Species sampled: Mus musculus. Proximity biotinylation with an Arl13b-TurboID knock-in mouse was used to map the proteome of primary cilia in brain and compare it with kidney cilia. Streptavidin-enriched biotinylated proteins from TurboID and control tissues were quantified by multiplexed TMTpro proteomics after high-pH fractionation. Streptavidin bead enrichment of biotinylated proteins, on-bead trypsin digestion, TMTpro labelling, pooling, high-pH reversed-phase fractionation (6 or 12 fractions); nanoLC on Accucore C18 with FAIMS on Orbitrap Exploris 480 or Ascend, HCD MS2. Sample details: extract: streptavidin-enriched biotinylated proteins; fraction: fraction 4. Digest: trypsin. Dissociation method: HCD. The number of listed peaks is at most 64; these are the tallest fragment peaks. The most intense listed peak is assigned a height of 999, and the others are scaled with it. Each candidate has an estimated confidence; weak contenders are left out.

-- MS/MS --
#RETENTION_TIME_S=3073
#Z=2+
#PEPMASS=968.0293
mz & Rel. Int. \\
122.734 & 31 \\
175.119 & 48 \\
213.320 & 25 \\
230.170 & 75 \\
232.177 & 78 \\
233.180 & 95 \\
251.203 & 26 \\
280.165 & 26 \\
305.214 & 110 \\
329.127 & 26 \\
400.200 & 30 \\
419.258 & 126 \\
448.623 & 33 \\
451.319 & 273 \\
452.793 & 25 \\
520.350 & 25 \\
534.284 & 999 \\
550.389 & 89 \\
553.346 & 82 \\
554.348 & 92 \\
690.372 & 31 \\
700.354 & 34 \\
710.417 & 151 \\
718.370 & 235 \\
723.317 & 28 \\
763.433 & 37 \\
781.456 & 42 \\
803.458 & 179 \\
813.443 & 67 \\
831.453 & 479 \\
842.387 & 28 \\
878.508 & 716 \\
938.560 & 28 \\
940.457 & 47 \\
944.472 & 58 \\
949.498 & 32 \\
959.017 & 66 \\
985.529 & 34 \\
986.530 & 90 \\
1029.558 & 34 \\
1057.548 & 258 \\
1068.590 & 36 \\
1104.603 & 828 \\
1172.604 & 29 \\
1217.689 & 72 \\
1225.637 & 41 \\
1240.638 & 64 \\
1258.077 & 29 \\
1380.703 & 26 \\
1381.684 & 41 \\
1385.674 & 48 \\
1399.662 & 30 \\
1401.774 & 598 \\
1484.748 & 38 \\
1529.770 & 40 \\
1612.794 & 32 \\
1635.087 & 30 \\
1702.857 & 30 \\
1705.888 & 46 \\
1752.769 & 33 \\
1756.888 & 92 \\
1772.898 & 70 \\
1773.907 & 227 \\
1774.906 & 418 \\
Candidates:
#1 [+304.2071]-NDPSLPEPAC[+57.0215]VK[+304.2071] (prob. 99%)
PTMs: a TMTpro tag on the N-terminus, carbamidomethylation on C10 and a TMTpro tag on K12
Mass error: +0.6 ppm
Explained intensity: 70%
Bond coverage: 9 of 11
From protein: Asparagine--tRNA ligase, cytoplasmic (Nars1, Q8BP47)
Protein positions: 116-127
Species: Mus musculus
Marked peaks: whole tag (305.214); int(PAC[+57.0215]) (329.127); b1 (419.258); y1 (451.319); b2 (534.284); y2 (550.389); a4 (690.372); b4-H2O (700.354); y3 (710.417); b4 (718.370); y4 (781.456); a5 (803.458); b5-H2O (813.443); b5 (831.453); y5 (878.508); precursor-H2O++ (959.017); a7 (1029.558); b7 (1057.548); y7 (1104.603); y8 (1217.689); b9 (1225.637); b10 (1385.674); y10 (1401.774); b11 (1484.748)